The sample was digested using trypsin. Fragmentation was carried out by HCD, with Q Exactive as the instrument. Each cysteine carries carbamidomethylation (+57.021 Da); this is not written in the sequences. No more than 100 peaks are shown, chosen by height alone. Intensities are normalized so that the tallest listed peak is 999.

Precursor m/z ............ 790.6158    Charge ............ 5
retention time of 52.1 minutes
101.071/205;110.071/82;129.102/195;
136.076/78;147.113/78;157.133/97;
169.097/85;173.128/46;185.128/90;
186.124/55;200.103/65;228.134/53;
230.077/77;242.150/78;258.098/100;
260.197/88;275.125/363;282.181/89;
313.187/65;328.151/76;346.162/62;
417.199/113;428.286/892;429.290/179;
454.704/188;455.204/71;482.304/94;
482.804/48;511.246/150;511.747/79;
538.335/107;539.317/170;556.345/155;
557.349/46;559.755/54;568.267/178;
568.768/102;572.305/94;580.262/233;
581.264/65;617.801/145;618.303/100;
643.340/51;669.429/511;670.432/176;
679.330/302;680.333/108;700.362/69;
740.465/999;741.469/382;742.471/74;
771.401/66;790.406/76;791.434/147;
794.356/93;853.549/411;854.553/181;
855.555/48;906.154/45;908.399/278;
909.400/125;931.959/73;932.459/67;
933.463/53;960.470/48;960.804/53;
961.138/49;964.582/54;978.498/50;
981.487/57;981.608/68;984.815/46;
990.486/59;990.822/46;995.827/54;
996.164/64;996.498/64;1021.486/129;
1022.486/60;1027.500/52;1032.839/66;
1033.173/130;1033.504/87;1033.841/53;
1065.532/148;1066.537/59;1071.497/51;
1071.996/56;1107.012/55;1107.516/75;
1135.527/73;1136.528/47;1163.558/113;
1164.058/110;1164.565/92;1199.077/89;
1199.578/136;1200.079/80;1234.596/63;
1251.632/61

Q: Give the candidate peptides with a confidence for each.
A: HHAAYVN(+0.98)NLNVTEEKYQEALAKGDVTAQIALQPALK (prob. 90%); HHAAYVNN(+0.98)LNVTEEKYQEALAKGDVTAQIALQPALK (prob. 10%)

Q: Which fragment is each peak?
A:
ion	m/z
imm Q	101.071
imm H	110.071
y_1-H2O	129.102
imm Y	136.076
y_1	147.113
int. AL-CO	157.133
int. PA	169.097
int. AL	185.128
int. KG	186.124
int. AQ	200.103
int. NL	228.134
int. N(+0.98)N	230.077
int. QI	242.150
y_2	260.197
b_2	275.125
int. PAL	282.181
int. AQI	313.187
b_3-H2O	328.151
b_3	346.162
b_4	417.199
y_4	428.286
y_4 isotope	429.290
b_8++	454.704
b_8++ isotope	455.204
b_9++	511.246
b_9++ isotope	511.747
y_5-NH3	539.317
y_5	556.345
y_5 isotope	557.349
b_10-NH3++	559.755
b_10++	568.267
b_10++ isotope	568.768
b_5	580.262
b_5 isotope	581.264
b_11++	617.801
b_11++ isotope	618.303
y_6	669.429
y_6 isotope	670.432
b_6	679.330
b_6 isotope	680.333
y_7	740.465
y_7 isotope	741.469
y_7 2nd isotope	742.471
b_7	794.356
y_8	853.549
y_8 isotope	854.553
y_8 2nd isotope	855.555
b_8	908.399
b_8 isotope	909.400
y_9-NH3	964.582
y_9	981.608
b_9	1021.486
b_9 isotope	1022.486
b_28+++	1032.839
b_28+++ isotope	1033.173
b_28+++ 2nd isotope	1033.504
b_28+++ 3rd isotope	1033.841
b_18++	1071.497
b_18++ isotope	1071.996
b_19++	1107.012
b_19++ isotope	1107.516
b_10	1135.527
b_10 isotope	1136.528
b_20++	1163.558
b_20++ isotope	1164.058
b_20++ 2nd isotope	1164.565
b_21++	1199.077
b_21++ isotope	1199.578
b_21++ 2nd isotope	1200.079
b_11	1234.596

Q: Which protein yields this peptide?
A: Superoxide dismutase [Mn], mitochondrial (SOD2, P04179), residues 54 to 89.

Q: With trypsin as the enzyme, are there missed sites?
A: Missed after K15 and K22; count 2.